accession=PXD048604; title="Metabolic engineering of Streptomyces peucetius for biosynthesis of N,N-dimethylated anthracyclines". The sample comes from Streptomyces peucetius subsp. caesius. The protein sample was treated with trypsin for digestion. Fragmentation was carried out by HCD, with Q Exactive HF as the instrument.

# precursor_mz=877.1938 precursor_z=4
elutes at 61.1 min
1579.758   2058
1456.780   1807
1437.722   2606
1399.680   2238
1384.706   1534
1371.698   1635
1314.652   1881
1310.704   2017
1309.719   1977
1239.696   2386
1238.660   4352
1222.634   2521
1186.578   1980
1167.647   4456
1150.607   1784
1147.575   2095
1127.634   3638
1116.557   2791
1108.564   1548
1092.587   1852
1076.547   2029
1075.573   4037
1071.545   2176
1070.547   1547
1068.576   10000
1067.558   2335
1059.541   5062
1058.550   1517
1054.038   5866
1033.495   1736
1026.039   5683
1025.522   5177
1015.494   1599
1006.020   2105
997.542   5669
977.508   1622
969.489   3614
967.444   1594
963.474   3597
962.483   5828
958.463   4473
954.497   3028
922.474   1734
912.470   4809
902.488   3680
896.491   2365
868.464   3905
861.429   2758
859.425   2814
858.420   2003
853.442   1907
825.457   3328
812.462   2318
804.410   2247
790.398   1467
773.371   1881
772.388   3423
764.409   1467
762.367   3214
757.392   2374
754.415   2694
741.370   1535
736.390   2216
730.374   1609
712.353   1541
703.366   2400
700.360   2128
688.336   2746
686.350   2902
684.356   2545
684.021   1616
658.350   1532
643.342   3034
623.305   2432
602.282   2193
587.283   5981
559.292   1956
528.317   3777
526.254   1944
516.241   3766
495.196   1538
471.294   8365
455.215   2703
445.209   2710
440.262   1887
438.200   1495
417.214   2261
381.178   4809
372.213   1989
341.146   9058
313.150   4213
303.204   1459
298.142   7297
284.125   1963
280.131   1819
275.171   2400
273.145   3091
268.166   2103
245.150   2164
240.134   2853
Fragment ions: 471.294 -> y5 | 1054.038 -> y19++ | 1059.541 -> b9 | 912.470 -> b8 | 958.463 -> y9 | 772.388 -> y8 | 643.342 -> y7 | 686.350 -> y12++ | 684.356 -> b6 | 1399.680 -> b13 | 1071.545 -> y10 | 1186.578 -> y11 | 1371.698 -> y12
Candidate peptides: {"SIEKPEIDFPGGEPPADLEIK(cam)DIWEGDGPVAK": "very low, 35%"}
Neutral mass: 3504.746 Da